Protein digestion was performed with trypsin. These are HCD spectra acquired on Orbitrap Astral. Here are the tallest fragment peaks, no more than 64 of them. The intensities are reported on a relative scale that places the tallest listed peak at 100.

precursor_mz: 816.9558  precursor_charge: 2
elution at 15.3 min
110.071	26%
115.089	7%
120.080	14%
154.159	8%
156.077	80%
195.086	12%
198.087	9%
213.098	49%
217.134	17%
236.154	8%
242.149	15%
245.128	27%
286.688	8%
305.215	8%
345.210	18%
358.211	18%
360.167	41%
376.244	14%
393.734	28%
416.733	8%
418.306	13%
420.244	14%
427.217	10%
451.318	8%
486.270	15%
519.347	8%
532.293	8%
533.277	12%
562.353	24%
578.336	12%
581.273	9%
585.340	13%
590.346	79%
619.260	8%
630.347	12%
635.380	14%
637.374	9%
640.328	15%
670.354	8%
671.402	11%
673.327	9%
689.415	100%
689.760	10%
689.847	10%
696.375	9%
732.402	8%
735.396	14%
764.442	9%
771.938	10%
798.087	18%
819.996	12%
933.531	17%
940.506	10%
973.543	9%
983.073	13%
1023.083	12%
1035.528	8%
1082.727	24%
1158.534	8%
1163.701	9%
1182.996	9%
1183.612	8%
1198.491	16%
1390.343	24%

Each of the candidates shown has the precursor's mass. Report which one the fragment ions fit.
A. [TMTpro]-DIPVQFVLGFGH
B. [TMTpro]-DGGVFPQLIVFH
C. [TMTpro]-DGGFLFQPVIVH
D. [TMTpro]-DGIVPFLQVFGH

Pick D, [TMTpro]-DGIVPFLQVFGH. How many b and y ions does each candidate match? 4 for A, 2 for B, 2 for C and 7 for D.

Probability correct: 0.99
Assigned peaks:
Imm-H	110.071
Imm-F	120.080
y1	156.077
y2-H2O	195.086
y2	213.098
int. PF-CO	217.134
int. LQ	242.149
int. PF	245.128
cleaved tag	305.215
int. PFL	358.211
y3	360.167
b1	420.244
int. PFLQ	486.270
a3	562.353
int. PFLQV	585.340
b3	590.346
b4-H2O	671.402
b4	689.415
b6	933.531